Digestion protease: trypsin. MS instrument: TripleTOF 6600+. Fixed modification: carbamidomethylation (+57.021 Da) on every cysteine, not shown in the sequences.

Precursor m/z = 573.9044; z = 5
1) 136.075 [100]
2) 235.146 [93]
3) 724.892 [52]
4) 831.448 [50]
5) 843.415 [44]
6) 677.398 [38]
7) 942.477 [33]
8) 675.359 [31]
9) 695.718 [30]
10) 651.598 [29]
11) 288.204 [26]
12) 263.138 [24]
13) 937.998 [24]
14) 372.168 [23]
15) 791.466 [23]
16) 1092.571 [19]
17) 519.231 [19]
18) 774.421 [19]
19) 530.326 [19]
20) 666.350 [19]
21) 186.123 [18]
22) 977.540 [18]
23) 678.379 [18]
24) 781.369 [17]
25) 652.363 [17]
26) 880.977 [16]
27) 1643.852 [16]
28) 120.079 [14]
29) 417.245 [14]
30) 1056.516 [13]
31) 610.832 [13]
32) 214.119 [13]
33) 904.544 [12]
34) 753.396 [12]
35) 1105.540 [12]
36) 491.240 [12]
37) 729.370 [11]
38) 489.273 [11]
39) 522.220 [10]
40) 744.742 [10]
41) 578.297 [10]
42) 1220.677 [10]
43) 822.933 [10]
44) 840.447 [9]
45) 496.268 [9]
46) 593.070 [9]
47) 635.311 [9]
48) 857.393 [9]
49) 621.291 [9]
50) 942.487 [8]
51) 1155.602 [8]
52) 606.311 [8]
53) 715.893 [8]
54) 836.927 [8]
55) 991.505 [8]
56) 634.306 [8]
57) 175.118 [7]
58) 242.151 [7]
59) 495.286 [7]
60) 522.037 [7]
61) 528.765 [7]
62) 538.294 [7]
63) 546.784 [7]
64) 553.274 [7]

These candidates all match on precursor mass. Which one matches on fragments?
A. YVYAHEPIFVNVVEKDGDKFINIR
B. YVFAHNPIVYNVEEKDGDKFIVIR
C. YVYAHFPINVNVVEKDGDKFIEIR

C, sequence YVYAHFPINVNVVEKDGDKFIEIR. b and y ions matched: 5 for A, 7 for B and 25 for C.

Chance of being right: 0.99
Annotated peaks:
* 120.079 = immonium F
* 136.075 = immonium Y
* 175.118 = y1
* 186.123 = int. NV-CO
* 214.119 = int. NV
* 235.146 = a2
* 263.138 = b2
* 288.204 = y2
* 372.168 = int. YAH
* 417.245 = y3
* 489.273 = y8++
* 519.231 = int. YAHF
* 530.326 = y4
* 538.294 = int. PINVN
* 546.784 = y9++
* 553.274 = b9++
* 610.832 = y10++
* 634.306 = b5
* 666.350 = y11-H2O++
* 675.359 = y11++
* 677.398 = y5
* 695.718 = y18+++
* 715.893 = y12-H2O++
* 724.892 = y12++
* 744.742 = y19+++
* 774.421 = y13++
* 781.369 = b6
* 822.933 = y14-NH3++
* 831.448 = y14++
* 880.977 = y15++
* 937.998 = y16++
* 977.540 = y8
* 991.505 = b8
* 1092.571 = y9
* 1105.540 = b9
* 1220.677 = y10
* 1643.852 = y14-H2O